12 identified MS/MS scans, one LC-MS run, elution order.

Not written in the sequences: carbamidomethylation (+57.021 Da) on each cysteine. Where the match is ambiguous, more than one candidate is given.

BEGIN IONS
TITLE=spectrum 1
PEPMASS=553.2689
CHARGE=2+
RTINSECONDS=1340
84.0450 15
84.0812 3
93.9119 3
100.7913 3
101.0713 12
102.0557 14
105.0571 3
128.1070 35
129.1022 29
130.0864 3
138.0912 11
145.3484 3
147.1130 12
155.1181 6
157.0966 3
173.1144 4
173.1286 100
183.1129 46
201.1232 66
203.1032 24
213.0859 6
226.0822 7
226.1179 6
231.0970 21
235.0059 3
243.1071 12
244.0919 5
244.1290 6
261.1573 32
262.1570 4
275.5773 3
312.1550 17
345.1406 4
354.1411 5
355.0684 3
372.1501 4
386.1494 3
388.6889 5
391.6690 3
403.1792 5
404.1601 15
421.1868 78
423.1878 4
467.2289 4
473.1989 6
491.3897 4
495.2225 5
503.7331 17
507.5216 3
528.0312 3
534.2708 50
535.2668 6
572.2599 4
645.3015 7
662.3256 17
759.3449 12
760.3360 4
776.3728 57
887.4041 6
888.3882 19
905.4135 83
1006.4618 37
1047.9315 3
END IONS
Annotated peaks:
y1 147.1130
y2 261.1573
y3 421.1868
y4 534.2708
y5 662.3256
y6 776.3728
y6^2 388.6889
y7 905.4135
y8 1006.4618
y8^2 503.7331
b2 201.1232
y1-H2O 129.1022
y1-NH3 130.0864
y2-NH3 244.1290
y3-NH3 404.1601
y5-NH3 645.3015
y6-NH3 759.3449
y7-H2O 887.4041
y7-NH3 888.3882
y8-NH3^2 495.2225
b2-H2O 183.1129
b3-H2O 312.1550
a2 173.1286
internal TE-CO 203.1032
internal TE-H2O 213.0859
internal EN-H2O 226.0822
internal TE 231.0970
internal NQ 243.1071
internal EN 244.0919
internal TEN 345.1406
internal ENQ-H2O 354.1411
internal ENQ 372.1501
internal TENQ 473.1989
immonium E-H2O 84.0450
immonium K-NH3 84.0812
immonium Q 101.0713
immonium E 102.0557
Suggested sequence: VTENQICNK 99%
Mods: only the fixed ones; Molecular formula: C44H76N14O17S; Theoretical neutral mass: 1104.5234 Da; Intensity explained: 86%; Stretches of unproven order: none

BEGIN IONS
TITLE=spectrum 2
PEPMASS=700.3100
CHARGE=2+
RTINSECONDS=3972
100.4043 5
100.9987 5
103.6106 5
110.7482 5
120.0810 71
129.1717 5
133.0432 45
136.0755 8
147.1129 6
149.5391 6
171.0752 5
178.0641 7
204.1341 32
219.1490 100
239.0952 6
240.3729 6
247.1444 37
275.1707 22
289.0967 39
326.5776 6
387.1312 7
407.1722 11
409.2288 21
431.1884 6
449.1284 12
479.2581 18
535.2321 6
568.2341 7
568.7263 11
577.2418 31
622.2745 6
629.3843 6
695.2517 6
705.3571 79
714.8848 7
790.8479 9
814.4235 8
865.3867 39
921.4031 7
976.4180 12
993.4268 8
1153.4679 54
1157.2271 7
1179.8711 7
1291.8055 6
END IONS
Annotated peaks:
y1 147.1129
y2 204.1341
y3 275.1707
y5 479.2581
y7 705.3571
y8 865.3867
y9 993.4268
y10 1153.4679
y10^2 577.2418
b2 247.1444
b3 407.1722
b4 535.2321
b5 695.2517
y9-NH3 976.4180
y10-H2O^2 568.2341
y10-NH3^2 568.7263
a2 219.1490
internal CQ 289.0967
internal CPE 387.1312
internal PEGF 431.1884
internal CQC 449.1284
immonium F 120.0810
immonium C(cam) 133.0432
Suggested sequence: FVCQCPEGFAGK 99%
Mods: only the fixed ones; Molecular formula: C61H90N16O18S2; Theoretical neutral mass: 1398.6060 Da; Intensity explained: 81%; Stretches of unproven order: F1-V2, P6-E7, G8-F9

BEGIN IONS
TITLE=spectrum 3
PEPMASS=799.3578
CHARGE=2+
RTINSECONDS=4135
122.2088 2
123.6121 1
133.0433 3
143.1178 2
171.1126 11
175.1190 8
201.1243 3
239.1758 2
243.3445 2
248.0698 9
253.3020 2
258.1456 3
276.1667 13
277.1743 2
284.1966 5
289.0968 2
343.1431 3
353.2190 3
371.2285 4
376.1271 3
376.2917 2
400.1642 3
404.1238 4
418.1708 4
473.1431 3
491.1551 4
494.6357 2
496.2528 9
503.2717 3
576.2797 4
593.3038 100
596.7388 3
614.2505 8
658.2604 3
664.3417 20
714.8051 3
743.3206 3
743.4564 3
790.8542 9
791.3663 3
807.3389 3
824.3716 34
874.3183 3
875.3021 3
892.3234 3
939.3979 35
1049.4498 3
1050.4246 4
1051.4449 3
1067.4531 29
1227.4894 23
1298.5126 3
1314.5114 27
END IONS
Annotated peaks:
y1 175.1190
y2 276.1667
y4 496.2528
y5 593.3038
y6 664.3417
y7 824.3716
y8 939.3979
y9 1067.4531
y10 1227.4894
y10^2 614.2505
y11 1314.5114
b2 171.1126
b3 284.1966
b4 371.2285
y5-NH3 576.2797
y7-NH3 807.3389
y9-H2O 1049.4498
y9-NH3 1050.4246
b4-H2O 353.2190
a2 143.1178
internal LS 201.1243
internal SC 248.0698
internal GLS 258.1456
internal CQ 289.0968
internal SCQ 376.1271
internal CQD 404.1238
internal SCQD 491.1551
immonium C(cam) 133.0433
Suggested sequence: IGLSCQDCAPGYTR 99%
Mods: only the fixed ones; Molecular formula: C65H104N20O23S2; Theoretical neutral mass: 1596.7025 Da; Intensity explained: 84%; Stretches of unproven order: I1-G2, G11-Y12

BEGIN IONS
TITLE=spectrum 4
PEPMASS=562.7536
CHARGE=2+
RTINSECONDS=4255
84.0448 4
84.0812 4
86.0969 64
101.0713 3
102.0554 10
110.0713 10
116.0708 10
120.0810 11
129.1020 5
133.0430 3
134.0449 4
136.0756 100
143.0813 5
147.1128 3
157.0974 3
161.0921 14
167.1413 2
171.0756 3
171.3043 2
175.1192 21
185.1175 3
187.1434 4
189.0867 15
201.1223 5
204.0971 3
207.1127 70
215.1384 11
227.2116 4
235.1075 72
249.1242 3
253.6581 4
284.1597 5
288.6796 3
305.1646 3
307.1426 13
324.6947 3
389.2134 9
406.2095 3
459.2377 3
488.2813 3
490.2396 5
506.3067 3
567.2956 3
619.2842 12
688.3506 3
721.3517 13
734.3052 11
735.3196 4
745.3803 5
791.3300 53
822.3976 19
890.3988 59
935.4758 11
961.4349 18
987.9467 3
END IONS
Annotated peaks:
y1 175.1192
y3 490.2396
y4 619.2842
y5 734.3052
y6 791.3300
y7 890.3988
y8 961.4349
b2 235.1075
a2 207.1127
internal VG-CO 129.1020
internal VG 157.0974
immonium E-H2O 84.0448
immonium E 102.0554
immonium Y 136.0756
Suggested sequence: YAVGDEWER 99%
Mods: none; Molecular formula: C50H69N13O17; Theoretical neutral mass: 1123.4934 Da; Intensity explained: 60%; Stretches of unproven order: W7-E8

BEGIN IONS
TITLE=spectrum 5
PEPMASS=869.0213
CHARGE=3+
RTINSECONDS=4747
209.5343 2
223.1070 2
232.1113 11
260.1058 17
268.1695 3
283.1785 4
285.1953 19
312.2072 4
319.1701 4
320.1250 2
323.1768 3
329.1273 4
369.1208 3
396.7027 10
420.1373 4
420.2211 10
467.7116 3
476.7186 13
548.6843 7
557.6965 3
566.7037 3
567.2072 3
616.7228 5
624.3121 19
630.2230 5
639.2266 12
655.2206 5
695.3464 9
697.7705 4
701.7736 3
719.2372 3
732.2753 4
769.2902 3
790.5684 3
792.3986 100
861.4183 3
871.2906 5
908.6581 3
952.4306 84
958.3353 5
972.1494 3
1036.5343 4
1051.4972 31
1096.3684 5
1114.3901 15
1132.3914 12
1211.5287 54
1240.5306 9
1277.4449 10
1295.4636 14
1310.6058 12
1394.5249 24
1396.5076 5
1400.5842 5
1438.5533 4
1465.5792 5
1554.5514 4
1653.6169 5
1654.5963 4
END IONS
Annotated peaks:
y3 319.1701
y4 420.2211
y6 624.3121
y7 695.3464
y8 792.3986
y8^2 396.7027
y9 952.4306
y9^2 476.7186
y10 1051.4972
y11 1211.5287
y12 1310.6058
b6 655.2206
b8 871.2906
b9 958.3353
b11 1132.3914
b11^2 566.7037
b12 1295.4636
b13 1394.5249
b13^2 697.7705
b14 1554.5514
b15 1653.6169
y9-H2O^2 467.7116
b11-H2O 1114.3901
b11-H2O^2 557.6965
b12-H2O 1277.4449
b12-H2O^2 639.2266
internal VC-CO 232.1113
internal VC 260.1058
internal CPA 329.1273
internal CVC 420.1373
b11^2 M+1 567.2072
Suggested sequence: GGQCHDSESSSYVCVCPAGFTGSR 99%
Mods: only the fixed ones; Molecular formula: C104H157N33O40S3; Theoretical neutral mass: 2604.0428 Da; Intensity explained: 80%; Stretches of unproven order: G1-D6, S7-E8, G19-F20, G22-R24

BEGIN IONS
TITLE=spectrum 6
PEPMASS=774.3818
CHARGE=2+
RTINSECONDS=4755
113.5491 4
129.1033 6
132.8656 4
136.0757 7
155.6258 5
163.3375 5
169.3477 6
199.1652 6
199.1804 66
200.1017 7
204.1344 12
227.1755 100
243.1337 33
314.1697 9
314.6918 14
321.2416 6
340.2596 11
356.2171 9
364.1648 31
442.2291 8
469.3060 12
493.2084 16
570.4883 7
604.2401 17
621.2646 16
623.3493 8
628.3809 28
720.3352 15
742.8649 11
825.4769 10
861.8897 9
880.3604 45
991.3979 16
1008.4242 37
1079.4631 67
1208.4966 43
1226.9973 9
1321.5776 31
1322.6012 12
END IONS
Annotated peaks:
y2 204.1344
y3 364.1648
y4 493.2084
y5 621.2646
y6 720.3352
y7 880.3604
y8 1008.4242
y9 1079.4631
y10 1208.4966
y11 1321.5776
b2 227.1755
b3 340.2596
b4 469.3060
y1-H2O 129.1033
y5-NH3 604.2401
y8-NH3 991.3979
a2 199.1804
internal AQ 200.1017
internal LE 243.1337
internal LEA 314.1697
internal LLE 356.2171
internal LEAQ 442.2291
Suggested sequence: LLLEAQCVQECGK 99%
Mods: only the fixed ones; Molecular formula: C64H110N18O22S2; Theoretical neutral mass: 1546.7483 Da; Intensity explained: 80%; Stretches of unproven order: G12-K13

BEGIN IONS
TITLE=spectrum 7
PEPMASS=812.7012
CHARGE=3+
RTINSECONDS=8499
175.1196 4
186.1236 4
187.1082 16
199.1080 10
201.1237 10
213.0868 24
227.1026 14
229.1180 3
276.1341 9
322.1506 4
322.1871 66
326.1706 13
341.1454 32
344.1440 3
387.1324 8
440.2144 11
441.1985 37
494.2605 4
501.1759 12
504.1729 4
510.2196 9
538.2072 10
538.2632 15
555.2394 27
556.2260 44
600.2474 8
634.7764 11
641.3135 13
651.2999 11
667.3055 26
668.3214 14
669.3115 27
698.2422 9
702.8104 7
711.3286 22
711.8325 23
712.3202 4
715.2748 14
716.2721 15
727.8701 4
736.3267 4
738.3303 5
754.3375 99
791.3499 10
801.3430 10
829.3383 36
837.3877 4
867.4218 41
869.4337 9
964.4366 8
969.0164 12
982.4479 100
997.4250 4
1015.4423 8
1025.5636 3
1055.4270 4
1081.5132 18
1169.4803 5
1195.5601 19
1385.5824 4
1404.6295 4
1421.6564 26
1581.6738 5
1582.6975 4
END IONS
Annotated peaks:
y1 175.1196
y2 322.1871
y4 538.2632
y5 667.3055
y6 754.3375
y7 867.4218
y8 982.4479
y9 1081.5132
y10 1195.5601
y12 1421.6564
y12^2 711.3286
y13 1581.6738
y13^2 791.3499
b2 187.1082
b9 1015.4423
y6-H2O 736.3267
y8-H2O 964.4366
y12-NH3 1404.6295
b5-H2O 494.2605
b9-H2O 997.4250
internal PE-CO 199.1080
internal IS 201.1237
internal PD 213.0868
internal PE 227.1026
internal DI 229.1180
internal PDI 326.1706
internal PEN 341.1454
internal DID 344.1440
internal CPE 387.1324
internal PENV 440.2144
internal PDID 441.1985
internal CPEN 501.1759
internal DDIC 504.1729
internal PENVD 555.2394
internal PDIDD 556.2260
internal PENVDI 668.3214
internal PDIDDI 669.3115
y12^2 M+1 711.8325
Suggested sequence: SVPDIDDICPENVDISETDFR 99%
Mods: only the fixed ones; Molecular formula: C102H158N26O41S; Theoretical neutral mass: 2435.0798 Da; Intensity explained: 78%; Stretches of unproven order: S1-V2, P3-I8, P10-E11, T18-D19

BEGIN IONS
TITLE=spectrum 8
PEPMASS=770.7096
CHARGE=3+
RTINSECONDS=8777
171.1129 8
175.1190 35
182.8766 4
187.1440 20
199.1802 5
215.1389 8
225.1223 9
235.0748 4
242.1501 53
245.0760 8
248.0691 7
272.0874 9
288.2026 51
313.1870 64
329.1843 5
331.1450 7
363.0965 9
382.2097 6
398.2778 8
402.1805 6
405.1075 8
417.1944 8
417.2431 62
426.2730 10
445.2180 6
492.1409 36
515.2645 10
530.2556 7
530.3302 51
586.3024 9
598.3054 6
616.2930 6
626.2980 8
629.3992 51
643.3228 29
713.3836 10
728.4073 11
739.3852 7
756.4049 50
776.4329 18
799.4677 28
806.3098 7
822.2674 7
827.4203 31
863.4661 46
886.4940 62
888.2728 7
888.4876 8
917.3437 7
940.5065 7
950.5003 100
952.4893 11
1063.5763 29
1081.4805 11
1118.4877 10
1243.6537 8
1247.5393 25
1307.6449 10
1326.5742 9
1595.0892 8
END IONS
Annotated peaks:
y1 175.1190
y2 288.2026
y3 417.2431
y4 530.3302
y5 629.3992
y6 776.4329
y7 863.4661
y8 950.5003
y9 1063.5763
y11 1307.6449
b2 242.1501
b3 313.1870
b4 426.2730
b5 586.3024
b6 643.3228
b7 756.4049
b10 1118.4877
b11 1247.5393
y7-CH4SO 799.4677
y8-CH4SO 886.4940
y11-CH4SO 1243.6537
b2-NH3 225.1223
b6-NH3 626.2980
b7-NH3 739.3852
a4 398.2778
a7 728.4073
internal GI 171.1129
internal SM[+15.9949] 235.0748
internal DE 245.0760
internal SC 248.0691
internal ICG 331.1450
internal SCD 363.0965
internal AICG 402.1805
internal CDE 405.1075
internal SCDE 492.1409
Suggested sequence: LQAICGISCDELSSM[+15.9949]VLELR 99%
Mods: oxidation on M15; Molecular formula: C95H164N26O34S3; Theoretical neutral mass: 2309.1065 Da; Intensity explained: 81%; Stretches of unproven order: L1-Q2, S8-C9

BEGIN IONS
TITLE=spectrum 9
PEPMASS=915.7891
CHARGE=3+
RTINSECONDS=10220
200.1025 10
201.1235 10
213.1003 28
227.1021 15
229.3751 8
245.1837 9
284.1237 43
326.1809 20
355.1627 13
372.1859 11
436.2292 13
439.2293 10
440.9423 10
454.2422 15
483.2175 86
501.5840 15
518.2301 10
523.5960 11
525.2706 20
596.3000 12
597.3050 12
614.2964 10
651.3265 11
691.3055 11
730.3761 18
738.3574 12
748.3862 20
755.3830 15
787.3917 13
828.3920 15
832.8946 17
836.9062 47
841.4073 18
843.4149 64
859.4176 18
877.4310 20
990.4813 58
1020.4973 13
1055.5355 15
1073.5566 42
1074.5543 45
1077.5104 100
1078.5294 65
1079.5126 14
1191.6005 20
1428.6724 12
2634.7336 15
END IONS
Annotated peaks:
y2 213.1003
y3 326.1809
y4 454.2422
y5 525.2706
y8 843.4149
y9 990.4813
y10 1077.5104
y16^2 836.9062
b7 748.3862
b8 877.4310
b10 1073.5566
y4-H2O 436.2292
y12-NH3^2 651.3265
y16-NH3^2 828.3920
b7-H2O 730.3761
b8-H2O 859.4176
b10-H2O 1055.5355
internal AQ 200.1025
internal TV 201.1235
internal EP 227.1021
internal PEG 284.1237
internal PEGA 355.1627
internal PEGAQ 483.2175
internal PEGAQL 596.3000
b10 M+1 1074.5543
Suggested sequence: LTGEFTVEPVPEGAQLSFGNFAQLGH 90%
Mods: none; Molecular formula: C125H185N31O39; Theoretical neutral mass: 2744.3446 Da; Intensity explained: 70%; Stretches of unproven order: L1-V7, P9-V10, P11-L16, G19-F21, G25-H26

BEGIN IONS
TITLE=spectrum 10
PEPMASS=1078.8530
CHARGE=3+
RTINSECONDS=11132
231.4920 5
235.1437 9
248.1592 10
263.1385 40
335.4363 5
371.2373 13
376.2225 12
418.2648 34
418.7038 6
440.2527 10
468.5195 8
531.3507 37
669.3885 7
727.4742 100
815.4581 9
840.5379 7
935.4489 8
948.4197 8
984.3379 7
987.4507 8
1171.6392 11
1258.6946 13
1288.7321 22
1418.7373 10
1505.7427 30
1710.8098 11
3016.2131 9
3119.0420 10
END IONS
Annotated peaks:
y2 248.1592
y4 418.2648
y5 531.3507
y7 727.4742
y11 1171.6392
y12 1258.6946
y13 1418.7373
y14 1505.7427
b2 263.1385
b3 376.2225
b7 815.4581
b6-H2O 669.3885
a2 235.1437
internal PTIQ 440.2527
Suggested sequence: VYLPTIQSCWNYGFSCSSDELPVLGLTK 90%
Mods: only the fixed ones; Molecular formula: C146H220N34O45S2; Theoretical neutral mass: 3233.5413 Da; Intensity explained: 73%; Stretches of unproven order: V1-Y2, P4-Q7, S8-F14, S18-L21, P22-V23, G25-L26, T27-K28

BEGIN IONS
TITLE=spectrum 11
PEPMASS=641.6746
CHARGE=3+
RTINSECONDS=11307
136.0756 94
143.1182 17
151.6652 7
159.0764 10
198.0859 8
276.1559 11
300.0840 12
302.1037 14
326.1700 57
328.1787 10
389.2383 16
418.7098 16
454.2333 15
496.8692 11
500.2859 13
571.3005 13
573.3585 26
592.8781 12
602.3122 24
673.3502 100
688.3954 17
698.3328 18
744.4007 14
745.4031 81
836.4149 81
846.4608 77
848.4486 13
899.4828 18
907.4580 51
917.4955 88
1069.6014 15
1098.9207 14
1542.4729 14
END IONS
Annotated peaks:
y2 276.1559
y3 389.2383
y5 573.3585
y6 688.3954
y7 745.4031
y8 846.4608
y9 917.4955
b3 326.1700
b5 602.3122
b6 673.3502
b7 836.4149
b8 907.4580
y9-H2O 899.4828
y11-H2O 1069.6014
internal TG 159.0764
immonium Y 136.0756
Suggested sequence: PLDLYAYAVATGDALLEK 99%
Mods: none; Molecular formula: C89H139N19O28; Theoretical neutral mass: 1922.0037 Da; Intensity explained: 78%; Stretches of unproven order: P1-D3, L4-Y5, A14-L15, E17-K18

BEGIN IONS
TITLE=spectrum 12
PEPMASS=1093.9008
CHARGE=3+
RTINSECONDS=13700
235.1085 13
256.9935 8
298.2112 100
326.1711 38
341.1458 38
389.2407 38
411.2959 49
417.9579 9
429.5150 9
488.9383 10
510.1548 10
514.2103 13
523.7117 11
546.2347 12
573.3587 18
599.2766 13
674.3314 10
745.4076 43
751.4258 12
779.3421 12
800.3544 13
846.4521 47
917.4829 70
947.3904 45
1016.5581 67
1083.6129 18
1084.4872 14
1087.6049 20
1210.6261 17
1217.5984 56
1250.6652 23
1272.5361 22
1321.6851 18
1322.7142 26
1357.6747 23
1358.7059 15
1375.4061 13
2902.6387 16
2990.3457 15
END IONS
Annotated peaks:
y3 389.2407
y5 573.3587
y7 745.4076
y8 846.4521
y9 917.4829
y10 1016.5581
y11 1087.6049
y12 1250.6652
y13 1321.6851
b3 298.2112
b4 411.2959
b7 751.4258
b11 1210.6261
b12 1357.6747
internal SF 235.1085
internal PLD 326.1711
internal PQD 341.1458
Suggested sequence: AILLPQDPSFQM[+15.9949]PLDLYAYAVATGDALLEK 90%
Mods: oxidation on M12; Molecular formula: C151H235N33O46S; Theoretical neutral mass: 3278.6785 Da; Intensity explained: 63%; Stretches of unproven order: A1-L3, P5-D7, P8-Q11, P13-Y17, G24-D25, A26-L27, L28-K30

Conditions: The sample comes from Homo sapiens. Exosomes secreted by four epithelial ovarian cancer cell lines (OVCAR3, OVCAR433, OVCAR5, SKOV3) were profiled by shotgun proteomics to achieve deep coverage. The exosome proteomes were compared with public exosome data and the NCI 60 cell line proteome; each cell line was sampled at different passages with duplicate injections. Sample conditions: strain: OVCAR433; material: exosomes from cell culture; health: epithelial ovarian cancer; method: Q Exactive LC-MS/MS. Peptides were fragmented with HCD.